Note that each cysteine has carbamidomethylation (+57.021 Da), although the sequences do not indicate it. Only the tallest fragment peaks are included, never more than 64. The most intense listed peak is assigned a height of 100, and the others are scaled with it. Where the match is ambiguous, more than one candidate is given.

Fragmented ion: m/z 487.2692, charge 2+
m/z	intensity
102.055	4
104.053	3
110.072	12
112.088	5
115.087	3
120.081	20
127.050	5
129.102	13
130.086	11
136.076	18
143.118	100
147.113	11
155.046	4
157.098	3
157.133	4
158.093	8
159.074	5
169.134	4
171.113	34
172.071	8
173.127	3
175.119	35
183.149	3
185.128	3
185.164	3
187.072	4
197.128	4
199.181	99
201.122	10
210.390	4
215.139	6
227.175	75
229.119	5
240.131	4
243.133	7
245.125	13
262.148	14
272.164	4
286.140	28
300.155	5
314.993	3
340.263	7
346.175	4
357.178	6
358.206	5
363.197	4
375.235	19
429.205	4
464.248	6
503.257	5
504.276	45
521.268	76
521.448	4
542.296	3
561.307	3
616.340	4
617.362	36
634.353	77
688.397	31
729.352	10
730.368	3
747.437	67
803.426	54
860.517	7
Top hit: GLDAIELSR, probability 99%
Mods: none | Theoretical neutral mass: 972.5240 Da | Matched intensity: 41% | Source protein: Leucine-rich PPR motif-containing protein, mitochondrial (Lrpprc, Q5SGE0) | Position in protein: 1166-1174 | Species: Rattus norvegicus | Order taken from the database: G1-L2
Peak annotations: {"y1 +R": 175.119, "y2 +S": 262.148, "y3 +L": 375.235, "y4 +E": 504.276, "y5 +I": 617.362, "y6 +A": 688.397, "y7 +D": 803.426, "b2 +GL": 171.113, "b3 +D": 286.140, "b4 +A": 357.178, "y1-NH3": 158.093, "y2-NH3": 245.125, "y3-NH3": 358.206, "a2": 143.118, "LDA internal": 300.155, "immonium E": 102.055, "immonium R-NH3": 112.088}

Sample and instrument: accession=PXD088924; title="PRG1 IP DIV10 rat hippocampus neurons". Species of origin: Rattus norvegicus. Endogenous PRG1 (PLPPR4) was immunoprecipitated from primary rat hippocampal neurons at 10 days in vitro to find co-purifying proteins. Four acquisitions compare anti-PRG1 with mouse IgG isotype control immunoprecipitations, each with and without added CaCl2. Conditions of this sample: material: primary hippocampal neurons, immunoprecipitate; time: 10 days in vitro. The enzyme used for digestion was trypsin. Recorded on Q Exactive HF-X. Multiply charged fragments may be listed at their singly charged m/z, since the data were charge-deconvoluted.